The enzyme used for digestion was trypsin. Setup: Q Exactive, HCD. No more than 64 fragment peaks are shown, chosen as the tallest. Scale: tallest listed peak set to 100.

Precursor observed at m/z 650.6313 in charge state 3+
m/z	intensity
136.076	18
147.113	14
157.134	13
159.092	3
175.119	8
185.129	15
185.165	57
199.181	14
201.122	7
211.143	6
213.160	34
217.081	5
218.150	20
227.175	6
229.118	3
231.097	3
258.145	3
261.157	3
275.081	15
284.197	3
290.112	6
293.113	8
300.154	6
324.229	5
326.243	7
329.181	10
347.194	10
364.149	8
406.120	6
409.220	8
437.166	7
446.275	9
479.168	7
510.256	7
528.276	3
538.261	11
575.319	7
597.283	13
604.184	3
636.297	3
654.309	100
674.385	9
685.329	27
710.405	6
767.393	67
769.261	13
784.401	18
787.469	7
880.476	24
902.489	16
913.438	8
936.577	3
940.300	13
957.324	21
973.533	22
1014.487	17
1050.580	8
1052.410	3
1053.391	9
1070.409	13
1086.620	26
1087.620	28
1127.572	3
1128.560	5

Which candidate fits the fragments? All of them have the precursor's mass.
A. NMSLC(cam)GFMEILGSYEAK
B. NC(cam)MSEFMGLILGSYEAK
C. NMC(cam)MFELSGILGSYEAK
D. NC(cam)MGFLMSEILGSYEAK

B. Ion matches (b and y): 9 for A, 14 for B, 10 for C and 11 for D.

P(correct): 99%
Peak assignments: y6 654.31 | y7 767.39 | y8 880.48 | b8 957.32 | y2 218.15 | immonium Y 136.08 | b2 275.08 | internal LI-CO 199.18 | y1 147.11 | b9 1070.41 | y5 597.28 | b6 769.26 | b8-NH3 940.30 | y3-H2O 329.18 | y3 347.19 | b9-NH3 1053.39 | internal YE 293.11 | internal SEF 364.15 | y10 1050.58 | y2-NH3 201.12 | y4 510.26 | internal GSYE 437.17 | internal LI 227.18 | b3 406.12 | internal SE 217.08 | internal LGS 258.15 | internal GLI 284.20 | y6-H2O 636.30 | b5-H2O 604.18